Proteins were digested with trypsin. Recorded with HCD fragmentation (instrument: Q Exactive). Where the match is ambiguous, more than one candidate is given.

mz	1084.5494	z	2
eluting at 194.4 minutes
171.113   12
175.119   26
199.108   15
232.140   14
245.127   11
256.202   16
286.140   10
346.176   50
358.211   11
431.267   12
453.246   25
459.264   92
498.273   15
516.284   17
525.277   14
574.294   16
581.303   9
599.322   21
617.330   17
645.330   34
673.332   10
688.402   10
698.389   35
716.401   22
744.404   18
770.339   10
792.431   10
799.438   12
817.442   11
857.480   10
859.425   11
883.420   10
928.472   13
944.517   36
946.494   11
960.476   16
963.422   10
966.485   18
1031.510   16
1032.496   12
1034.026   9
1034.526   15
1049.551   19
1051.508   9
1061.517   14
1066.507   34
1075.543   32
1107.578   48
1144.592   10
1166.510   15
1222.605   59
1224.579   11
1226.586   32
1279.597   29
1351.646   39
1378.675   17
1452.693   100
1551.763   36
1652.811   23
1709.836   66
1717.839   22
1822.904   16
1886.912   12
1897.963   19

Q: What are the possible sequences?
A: {"TPFLGTVTEN[Deamidated]YSLVADGGIGR": "99%"}

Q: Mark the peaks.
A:
- y1, 175.12
- y2, 232.14
- y6, 574.29
- y7, 645.33
- y8, 744.40
- y9, 857.48
- y10, 944.52
- y11, 1107.58
- y12, 1222.61
- y13, 1351.65
- y14, 1452.69
- y15, 1551.76
- y16, 1652.81
- y18, 1822.90
- y20²⁺, 1034.03
- b2, 199.11
- b3, 346.18
- b4, 459.26
- b5, 516.28
- b6, 617.33
- b7, 716.40
- b8, 817.44
- b9, 946.49
- b10, 1061.52
- b11, 1224.58
- b16, 1709.84
- b5-H2O, 498.27
- b6-H2O, 599.32
- b7-H2O, 698.39
- b8-H2O, 799.44
- b9-H2O, 928.47
- a2, 171.11
- a4, 431.27
- a7, 688.40
- prec-H2O²⁺, 1075.54
- int(PF), 245.13
- int(VAD), 286.14
- int(PFL), 358.21
- y20²⁺ isotope, 1034.53

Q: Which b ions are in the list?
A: b2, b3, b4, b5, b6, b7, b8, b9, b10, b11 and b16.